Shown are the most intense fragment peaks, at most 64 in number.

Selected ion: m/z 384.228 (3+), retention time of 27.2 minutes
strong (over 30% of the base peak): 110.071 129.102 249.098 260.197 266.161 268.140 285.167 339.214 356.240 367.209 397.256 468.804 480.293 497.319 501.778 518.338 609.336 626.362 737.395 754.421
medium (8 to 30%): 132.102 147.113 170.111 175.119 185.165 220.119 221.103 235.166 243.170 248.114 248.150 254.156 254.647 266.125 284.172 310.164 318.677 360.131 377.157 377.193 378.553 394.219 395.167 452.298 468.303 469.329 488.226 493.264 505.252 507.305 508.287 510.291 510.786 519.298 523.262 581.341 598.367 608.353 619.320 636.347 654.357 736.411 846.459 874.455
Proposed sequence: QRVLEQHKL (confidence 99%)
Modifications: none; Formula: C50H87N17O14; Residues whose order the peaks leave open: Q1-R2, V3-L4
Ion assignments: immonium H at 110.07, y1 at 132.10, y2-NH3 at 243.17, y4-NH3^2+ at 254.65, y2 at 260.20, internal QH at 266.13, internal HK at 266.16, b2-NH3 at 268.14, b2 at 285.17, y5-H2O^2+ at 318.68, a3 at 356.24, b3-NH3 at 367.21, internal EQH-H2O at 377.16, precursor-NH3^3+ at 378.55, internal QHK at 394.22, internal EQH at 395.17, y3 at 397.26, b4-NH3 at 480.29, b4 at 497.32, b8-NH3^2+ at 501.78, y4-H2O at 507.31, y4-NH3 at 508.29, b8^2+ at 510.29, internal EQHK at 523.26, a5 at 598.37, b5-H2O at 608.35, b5-NH3 at 609.34, b5 at 626.36, y5-H2O at 636.35, y5 at 654.36, b6-H2O at 736.41, b6-NH3 at 737.40, b6 at 754.42, b7-NH3 at 874.46

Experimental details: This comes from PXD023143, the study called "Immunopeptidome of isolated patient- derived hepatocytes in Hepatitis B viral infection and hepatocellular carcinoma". The sample comes from Homo sapiens. Recorded for this sample: extract: HLA-I bound peptides (immunoprecipitation). The peptides were not produced by a protease digestion step. Fragmentation: HCD; instrument: Orbitrap Fusion Lumos.